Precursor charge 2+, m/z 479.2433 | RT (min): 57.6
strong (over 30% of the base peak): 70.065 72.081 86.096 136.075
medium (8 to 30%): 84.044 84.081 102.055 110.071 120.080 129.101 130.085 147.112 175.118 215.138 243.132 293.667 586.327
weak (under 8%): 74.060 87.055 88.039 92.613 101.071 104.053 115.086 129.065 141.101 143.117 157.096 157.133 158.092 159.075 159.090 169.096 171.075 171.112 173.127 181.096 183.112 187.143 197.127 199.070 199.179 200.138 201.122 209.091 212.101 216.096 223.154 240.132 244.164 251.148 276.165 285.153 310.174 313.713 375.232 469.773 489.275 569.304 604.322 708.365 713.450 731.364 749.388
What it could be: {"[Gln->pyro-Glu]-QPYPNVTR": "very high"}
Calculated mass: 956.4716 Da
Precursor error: +0.5 ppm
Share of listed intensity explained: 39%
Bonds covered: 6 of 7
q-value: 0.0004
Source protein: Eukaryotic translation elongation factor 1 gamma (EEF1G, A0A671VRW6)
Position in protein: 194-201
Measured neutral mass: 956.472 Da
Stretches of unproven order: Q1-P2
Interpreted peaks: {"175.118": "y1", "276.165": "y2", "375.232": "y3", "489.275": "y4", "586.327": "y5", "293.667": "y5^2", "749.388": "y6", "209.091": "b2", "158.092": "y1-17", "569.304": "y5-17", "285.153": "y5-17^2", "84.044": "a1", "181.096": "a2", "70.065": "imm(P)", "72.081": "imm(V)", "74.060": "imm(T)", "87.055": "imm(N)", "101.071": "imm(Q)", "136.075": "imm(Y)"}

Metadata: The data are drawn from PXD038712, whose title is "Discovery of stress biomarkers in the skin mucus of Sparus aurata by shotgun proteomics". In terms of species, the sample is from Sparus aurata. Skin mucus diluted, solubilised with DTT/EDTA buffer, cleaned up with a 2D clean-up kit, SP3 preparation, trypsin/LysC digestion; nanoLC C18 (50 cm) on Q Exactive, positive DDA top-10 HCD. The sample: material: skin mucus; treatment: hypoxia. Peptides were generated by digestion with trypsin. MS used: Q Exactive.